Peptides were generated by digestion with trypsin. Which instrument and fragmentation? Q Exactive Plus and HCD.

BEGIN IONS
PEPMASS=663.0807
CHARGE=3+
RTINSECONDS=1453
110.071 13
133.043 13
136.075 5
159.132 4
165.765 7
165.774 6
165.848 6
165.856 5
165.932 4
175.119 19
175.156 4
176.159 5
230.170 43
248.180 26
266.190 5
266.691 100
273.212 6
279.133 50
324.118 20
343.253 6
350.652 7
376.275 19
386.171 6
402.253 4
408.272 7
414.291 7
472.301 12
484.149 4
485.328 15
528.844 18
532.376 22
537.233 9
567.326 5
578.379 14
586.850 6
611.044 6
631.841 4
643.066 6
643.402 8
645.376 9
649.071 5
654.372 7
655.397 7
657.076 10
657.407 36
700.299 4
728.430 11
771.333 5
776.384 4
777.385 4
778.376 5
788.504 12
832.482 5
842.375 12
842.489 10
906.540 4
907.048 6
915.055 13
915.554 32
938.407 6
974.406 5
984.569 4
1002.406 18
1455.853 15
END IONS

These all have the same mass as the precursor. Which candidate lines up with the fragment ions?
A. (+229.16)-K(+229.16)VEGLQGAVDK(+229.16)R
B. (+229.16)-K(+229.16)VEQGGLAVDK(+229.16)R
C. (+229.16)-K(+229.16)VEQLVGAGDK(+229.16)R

Candidate C. Count the b and y ions that match: 8 for A, 9 for B and 11 for C.

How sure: secure
Annotated peaks: 175.119: y1; 230.170: intact tag; 266.691: y2++; 408.272: b3++; 472.301: b4++; 528.844: b5++; 532.376: y2; 578.379: b6++; 586.850: y9++; 657.076: p-H2O+++; 657.407: p-NH3+++; 728.430: b10++; 832.482: y6; 1455.853: b10